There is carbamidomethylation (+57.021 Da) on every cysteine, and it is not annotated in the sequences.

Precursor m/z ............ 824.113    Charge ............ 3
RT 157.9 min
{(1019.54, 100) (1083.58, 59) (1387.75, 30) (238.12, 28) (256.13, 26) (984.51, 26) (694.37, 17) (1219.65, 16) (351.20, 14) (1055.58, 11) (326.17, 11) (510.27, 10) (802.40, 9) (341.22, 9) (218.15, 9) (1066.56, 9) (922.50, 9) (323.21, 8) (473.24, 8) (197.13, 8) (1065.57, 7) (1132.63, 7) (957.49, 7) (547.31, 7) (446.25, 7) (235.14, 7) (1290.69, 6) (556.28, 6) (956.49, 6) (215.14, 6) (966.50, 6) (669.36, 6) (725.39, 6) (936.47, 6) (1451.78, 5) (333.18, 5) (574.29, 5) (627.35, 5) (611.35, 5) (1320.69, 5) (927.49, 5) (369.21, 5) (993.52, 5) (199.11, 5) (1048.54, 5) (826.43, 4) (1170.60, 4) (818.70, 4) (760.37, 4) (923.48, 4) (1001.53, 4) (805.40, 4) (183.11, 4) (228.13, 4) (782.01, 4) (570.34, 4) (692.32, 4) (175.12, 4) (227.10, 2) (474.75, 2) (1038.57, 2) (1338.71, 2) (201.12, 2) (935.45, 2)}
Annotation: 183.11 b2-NH3, 197.13 VP internal, 201.12 y2-NH3, 215.14 TI internal, 218.15 y2, 228.13 LN internal, 238.12 PAS-H2O internal, 256.13 PAS internal, 326.17 PVE internal, 333.18 y3, 369.21 PASL internal, 473.24 PVEF internal, 510.27 y9 2+, 547.31 y5, 574.29 PVEFT internal, 611.35 b7, 694.37 y6, 725.39 b8, 805.40 y7-H2O, 927.49 b10, 966.50 b11-H2O, 984.51 b11, 1001.53 y9-H2O, 1019.54 y9, 1055.58 a12, 1065.57 b12-H2O, 1066.56 b12-NH3, 1083.58 b12, 1132.63 y10, 1219.65 y11, 1290.69 y12, 1320.69 b15-H2O, 1338.71 b15, 1387.75 y13, 1451.78 b16
Top candidate: KASGPGLNTTGVPASLPVEFTIDAK 99%
Matched intensity: 75%
Bonds covered: 13 of 24
Protein's organism: Homo sapiens
Precursor neutral mass: 2469.317 Da

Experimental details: Biological source: Homo sapiens. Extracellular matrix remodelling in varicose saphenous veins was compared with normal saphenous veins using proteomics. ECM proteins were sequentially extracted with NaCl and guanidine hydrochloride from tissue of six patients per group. Sample conditions: material: saphenous vein tissue; clinical group: varicose vein; extract: 4 M guanidine hydrochloride extract. For these spectra the fragmentation method was HCD.